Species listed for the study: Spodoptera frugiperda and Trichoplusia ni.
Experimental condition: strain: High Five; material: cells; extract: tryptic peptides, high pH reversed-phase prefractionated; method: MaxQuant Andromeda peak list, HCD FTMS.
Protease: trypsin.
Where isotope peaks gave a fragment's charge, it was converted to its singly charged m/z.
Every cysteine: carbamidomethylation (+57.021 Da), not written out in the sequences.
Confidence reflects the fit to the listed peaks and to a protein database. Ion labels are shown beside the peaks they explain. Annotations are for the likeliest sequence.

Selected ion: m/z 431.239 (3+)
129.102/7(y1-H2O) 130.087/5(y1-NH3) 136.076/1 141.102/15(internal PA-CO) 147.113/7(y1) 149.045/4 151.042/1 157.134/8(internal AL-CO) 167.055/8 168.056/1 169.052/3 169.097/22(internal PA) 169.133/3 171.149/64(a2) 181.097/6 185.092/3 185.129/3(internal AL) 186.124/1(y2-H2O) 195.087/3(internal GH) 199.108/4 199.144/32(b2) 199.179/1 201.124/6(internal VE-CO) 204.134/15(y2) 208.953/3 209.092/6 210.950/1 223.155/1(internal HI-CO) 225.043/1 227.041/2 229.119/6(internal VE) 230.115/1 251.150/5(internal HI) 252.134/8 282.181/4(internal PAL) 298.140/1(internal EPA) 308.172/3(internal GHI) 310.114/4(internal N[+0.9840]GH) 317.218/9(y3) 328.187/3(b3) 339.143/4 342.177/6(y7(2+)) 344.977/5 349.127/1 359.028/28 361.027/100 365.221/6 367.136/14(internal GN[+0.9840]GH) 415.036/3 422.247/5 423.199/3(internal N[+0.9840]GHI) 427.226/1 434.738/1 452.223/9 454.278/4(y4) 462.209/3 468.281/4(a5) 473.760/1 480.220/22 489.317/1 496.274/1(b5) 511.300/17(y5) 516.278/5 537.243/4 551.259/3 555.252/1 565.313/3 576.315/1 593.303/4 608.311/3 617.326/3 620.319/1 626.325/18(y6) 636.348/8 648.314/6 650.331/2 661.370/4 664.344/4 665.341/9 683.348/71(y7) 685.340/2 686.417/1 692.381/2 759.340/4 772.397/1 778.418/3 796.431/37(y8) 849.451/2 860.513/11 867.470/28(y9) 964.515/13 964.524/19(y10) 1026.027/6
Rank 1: VVEPALGN[+0.9840]GHIGK
Estimated confidence: 99%
PTMs: deamidation on N8 | Molecular formula: C57H94N16O18 | Cleavages seen: 11 of 12 | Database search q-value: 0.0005 | Measured neutral mass: 1290.695 Da